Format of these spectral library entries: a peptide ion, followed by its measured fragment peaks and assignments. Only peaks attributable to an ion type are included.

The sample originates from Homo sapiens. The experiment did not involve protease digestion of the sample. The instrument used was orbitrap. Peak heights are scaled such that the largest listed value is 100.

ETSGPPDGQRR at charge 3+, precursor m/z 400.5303
84.044|5.4 [imm(E-H2O)]
102.056|5.0 [a1+]
112.088|4.6 [imm(R-NH3)]
175.120|13.8 [y1+]
203.103|3.8 [a2+]
213.087|7.7 [b2-H2O+]
270.109|7.7 [internal PDG]
398.168|6.5 [internal PDGQ]
404.216|7.9 [y7-H2O++]
404.708|11.2 [y7-NH3++]
516.304|47.2 [y4+]
535.772|3.6 [y10++]
711.355|10.9 [y6-NH3+]
728.382|54.0 [y6+]
825.434|100.0 [y7+]
882.454|61.5 [y8+]
951.486|4.8 [y9-H2O+]
969.487|90.2 [y9+]
Conf.: almost certain

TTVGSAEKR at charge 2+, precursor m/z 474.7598
72.082|19.8 [imm(V)]
74.061|5.5 [a1+]
84.046|1.1 [imm(E-H2O)]
129.103|1.9 [internal VG-CO]
131.081|1.8 [internal SA-CO]
157.097|8.8 [internal VG]
159.077|5.6 [internal SA]
173.129|5.6 [internal TV-CO]
175.109|20.1 [a2+]
185.092|18.6 [b2-H2O+]
201.124|3.0 [internal TV]
203.103|26.2 [b2+]
284.161|10.8 [b3-H2O+]
303.214|12.5 [y2+]
315.171|1.0 [y6-H2O++]
432.256|2.8 [y3+]
503.294|5.8 [y4+]
590.327|16.2 [y5+]
629.335|2.2 [y6-H2O+]
630.325|1.9 [y6-NH3+]
647.347|100.0 [y6+]
728.404|5.3 [y7-H2O+]
729.394|1.8 [y7-NH3+]
746.416|90.5 [y7+]
829.454|2.1 [y8-H2O+]
847.463|13.2 [y8+]
948.513|37.3 [precursor+]
Conf.: almost certain